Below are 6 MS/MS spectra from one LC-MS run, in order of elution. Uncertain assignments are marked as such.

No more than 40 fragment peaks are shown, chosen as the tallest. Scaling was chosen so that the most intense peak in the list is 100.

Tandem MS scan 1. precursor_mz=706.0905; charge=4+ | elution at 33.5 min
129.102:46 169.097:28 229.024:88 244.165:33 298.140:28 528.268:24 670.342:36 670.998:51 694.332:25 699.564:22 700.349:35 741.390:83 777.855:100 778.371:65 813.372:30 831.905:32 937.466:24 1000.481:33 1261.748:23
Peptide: KAAE[Carbamidomethyl]AAAAPAESAAPAAGEEPSKEEGEPK [0.20]; else [Carbamidomethyl]-KAAEAAAAPAESAAPAAGEEPSKEEGEPK [0.10]; else K[Carbamidomethyl]AAEAAAAPAESAAPAAGEEPSKEEGEPK [0.05]
The peaks do not settle the modification site.
Ions assigned for the leading candidate: 244.165 y2+, 528.268 b5+, 670.342 b7+, 694.332 y21+++, 741.390 b8+, 777.855 y15++, 813.372 y16++, 1000.481 y9+

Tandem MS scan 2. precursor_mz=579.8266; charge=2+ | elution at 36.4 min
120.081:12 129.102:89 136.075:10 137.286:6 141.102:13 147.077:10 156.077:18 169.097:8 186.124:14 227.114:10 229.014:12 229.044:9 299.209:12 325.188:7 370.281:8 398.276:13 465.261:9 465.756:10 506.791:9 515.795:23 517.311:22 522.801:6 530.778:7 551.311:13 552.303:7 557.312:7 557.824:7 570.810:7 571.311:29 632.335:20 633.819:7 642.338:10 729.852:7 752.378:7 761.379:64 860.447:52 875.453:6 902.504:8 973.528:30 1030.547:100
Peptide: KGLVEDTLRQ [0.99]
Matched intensity: 56% | Peptide ends: one end was not made by the enzyme
Ions assigned: 147.077 y1+, 169.097 b2-NH3+, 186.124 b2+, 299.209 b3+, 370.281 a4+, 398.276 b4+, 506.791 b9++, 517.311 y4+, 571.311 prec-NH3++, 632.335 y5+, 642.338 b6+, 761.379 y6+, 860.447 y7+, 973.528 y8+, 1030.547 y9+

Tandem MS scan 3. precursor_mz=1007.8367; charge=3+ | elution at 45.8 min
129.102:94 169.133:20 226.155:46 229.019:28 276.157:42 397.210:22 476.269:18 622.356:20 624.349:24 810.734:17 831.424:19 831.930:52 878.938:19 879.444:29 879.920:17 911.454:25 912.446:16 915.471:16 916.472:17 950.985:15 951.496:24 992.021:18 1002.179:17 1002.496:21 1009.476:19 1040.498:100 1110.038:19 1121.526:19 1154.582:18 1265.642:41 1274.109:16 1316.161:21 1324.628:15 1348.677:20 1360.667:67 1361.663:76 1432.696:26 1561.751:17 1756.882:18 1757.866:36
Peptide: KAQGPAASAEEPKPVEAPAAN[Deamidated]SDQTVTVKE [0.55]; else KAQGPAASAEEPKPVEAPAANSDQ[Deamidated]TVTVKE [0.30]
The peaks do not settle the modification site.
Ions assigned for the leading candidate: 276.157 y2+, 397.210 internal PVEA, 476.269 y4+, 622.356 internal PKPVEA, 624.349 b7+, 831.424 b17++, 878.938 y17++, 879.444 y17++ M+1, 911.454 b10+, 915.471 b19++, 950.985 b20++, 1002.179 prec-NH3+++, 1040.498 b11+, 1121.526 y10+, 1265.642 b13+, 1360.667 y13+, 1361.663 y13+ M+1, 1756.882 y17+

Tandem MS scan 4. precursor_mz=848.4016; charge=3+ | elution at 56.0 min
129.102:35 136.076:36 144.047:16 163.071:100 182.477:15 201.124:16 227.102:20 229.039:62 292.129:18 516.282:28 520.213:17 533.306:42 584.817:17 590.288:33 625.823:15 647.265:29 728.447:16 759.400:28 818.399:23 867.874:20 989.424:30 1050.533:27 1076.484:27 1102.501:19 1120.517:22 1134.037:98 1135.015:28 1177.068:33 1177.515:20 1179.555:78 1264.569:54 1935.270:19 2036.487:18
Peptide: KLYQPEYQEVSTEEQREEISG picked at isotope +1 [0.99]
Matched intensity: 64%
Ions assigned: 136.076 imm. Y, 163.071 y2+, 201.124 internal IS, 227.102 internal PE, 292.129 internal YQ, 516.282 b4-NH3+, 533.306 b4+, 590.288 b9++, 647.265 internal PEYQE, 759.400 b6+, 818.399 y7+, 1050.533 b8+, 1076.484 y9+, 1134.037 b18++, 1177.515 y10+, 1179.555 b9+, 1264.569 y11+

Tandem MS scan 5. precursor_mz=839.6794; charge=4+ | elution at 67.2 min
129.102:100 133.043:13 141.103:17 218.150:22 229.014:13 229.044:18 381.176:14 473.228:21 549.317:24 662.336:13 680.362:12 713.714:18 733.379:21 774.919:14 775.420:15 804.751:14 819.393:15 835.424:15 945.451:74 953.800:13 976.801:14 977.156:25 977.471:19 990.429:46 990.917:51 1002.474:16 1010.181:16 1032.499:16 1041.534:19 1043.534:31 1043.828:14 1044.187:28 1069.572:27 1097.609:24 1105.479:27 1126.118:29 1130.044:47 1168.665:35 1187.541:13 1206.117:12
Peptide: KVTVAGLAGK[Carbamidomethyl]DPVQC[Carbamidomethyl]SRDVVIC[Carbamidomethyl]PDASLEDAK [0.25]; else KVTVAGLAGKD[Carbamidomethyl]PVQC[Carbamidomethyl]SRDVVIC[Carbamidomethyl]PDASLEDAK [0.10]
The peaks do not settle the modification site.
Ions assigned for the leading candidate: 129.102 y1-H2O+, 133.043 imm. C(cam), 218.150 y2+, 473.228 y9++, 549.317 b11++, 662.336 y6+, 680.362 b19+++, 733.379 y7+, 835.424 prec-NH3++++, 945.451 y9+, 976.801 y27+++, 1043.534 y29+++, 1069.572 b20++, 1105.479 y10+, 1126.118 b21++, 1130.044 y20++, 1187.541 y21++, 1206.117 b22++

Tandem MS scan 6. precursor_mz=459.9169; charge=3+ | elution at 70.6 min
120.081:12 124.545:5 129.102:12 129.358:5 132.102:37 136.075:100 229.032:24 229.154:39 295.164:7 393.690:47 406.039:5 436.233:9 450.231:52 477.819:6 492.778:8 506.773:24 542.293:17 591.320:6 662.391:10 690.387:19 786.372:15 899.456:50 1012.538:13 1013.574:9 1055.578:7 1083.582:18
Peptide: KEERAD[Carbamidomethyl]LIAYL [0.20]; else KE[Carbamidomethyl]ERADLIAYL [0.20]; else KEE[Carbamidomethyl]RADLIAYL [0.20]; else [Carbamidomethyl]-KEERADLIAYL [0.10]
The peaks do not settle the modification site.
Ions assigned for the leading candidate: 132.102 y1+, 136.075 imm. Y, 295.164 y2+, 393.690 b6++, 450.231 b7++, 506.773 b8++, 542.293 b9++, 786.372 b6+, 899.456 b7+, 1012.538 b8+, 1055.578 a9+, 1083.582 b9+

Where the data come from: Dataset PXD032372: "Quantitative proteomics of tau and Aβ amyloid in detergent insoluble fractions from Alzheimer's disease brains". Sample source (organism): Homo sapiens. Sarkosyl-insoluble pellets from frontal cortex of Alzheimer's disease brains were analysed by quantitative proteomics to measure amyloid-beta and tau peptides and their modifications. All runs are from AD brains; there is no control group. For digestion, Lys-N was used. These are HCD spectra acquired on Orbitrap Eclipse.